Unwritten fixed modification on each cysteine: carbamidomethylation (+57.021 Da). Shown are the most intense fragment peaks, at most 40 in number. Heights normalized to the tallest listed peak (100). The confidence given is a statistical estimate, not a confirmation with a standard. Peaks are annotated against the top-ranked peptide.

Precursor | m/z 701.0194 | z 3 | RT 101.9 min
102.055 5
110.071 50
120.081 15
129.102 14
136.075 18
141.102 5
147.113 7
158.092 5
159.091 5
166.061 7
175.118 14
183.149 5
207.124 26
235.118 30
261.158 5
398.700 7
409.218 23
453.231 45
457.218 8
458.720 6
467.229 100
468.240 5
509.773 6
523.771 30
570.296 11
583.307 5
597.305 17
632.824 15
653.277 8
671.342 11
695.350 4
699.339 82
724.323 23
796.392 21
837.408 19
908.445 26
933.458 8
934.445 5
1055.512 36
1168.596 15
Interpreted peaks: none made
First choice: no peptide assigned

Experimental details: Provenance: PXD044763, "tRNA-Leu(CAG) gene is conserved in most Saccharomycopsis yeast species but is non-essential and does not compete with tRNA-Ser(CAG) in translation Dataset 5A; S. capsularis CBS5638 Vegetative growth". Sample source (organism): Saccharomycopsis capsularis. Conditions of this sample: strain: CBS5638; material: cells; time: 3 days (vegetative growth); medium: YPD agar. Proteolysis was carried out with trypsin. Spectra were acquired by HCD fragmentation; the instrument was Q Exactive.